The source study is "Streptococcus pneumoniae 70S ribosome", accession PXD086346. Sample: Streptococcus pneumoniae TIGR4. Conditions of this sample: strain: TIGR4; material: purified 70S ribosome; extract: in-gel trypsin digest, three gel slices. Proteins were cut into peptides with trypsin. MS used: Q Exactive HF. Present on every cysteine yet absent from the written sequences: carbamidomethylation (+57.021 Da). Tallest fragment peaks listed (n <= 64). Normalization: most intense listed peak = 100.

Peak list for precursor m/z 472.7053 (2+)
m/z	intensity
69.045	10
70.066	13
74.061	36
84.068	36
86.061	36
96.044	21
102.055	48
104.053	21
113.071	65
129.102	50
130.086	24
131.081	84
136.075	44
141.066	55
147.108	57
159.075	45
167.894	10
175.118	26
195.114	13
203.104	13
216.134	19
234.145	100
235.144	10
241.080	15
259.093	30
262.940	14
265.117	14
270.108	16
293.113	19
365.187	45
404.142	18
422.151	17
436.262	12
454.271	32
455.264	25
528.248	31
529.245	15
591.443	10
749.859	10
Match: GTEEYMSK
Assignment confidence: very strong
Molecular formula: C39H61N9O16S; Theoretical neutral mass: 943.3957 Da; Bonds covered: 4 of 7; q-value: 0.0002; Protein: Protein translocase subunit SecY (secY, A0A0H2UNE3); Protein positions: 358-365; Measured neutral mass: 943.396 Da; Stretches of unproven order: G1-T2, S7-K8
Labelled peaks: 74.061 imm(T), 102.055 imm(E), 104.053 imm(M), 129.102 y1-H2O+, 130.086 y1-NH3+, 131.081 a2+, 136.075 imm(Y), 141.066 b2-H2O+, 159.075 b2+, 216.134 y2-H2O+, 234.145 y2+, 241.080 int(EE-H2O), 259.093 int(EE), 265.117 int(EY-CO), 270.108 b3-H2O+, 293.113 int(EY), 365.187 y3+, 528.248 y4+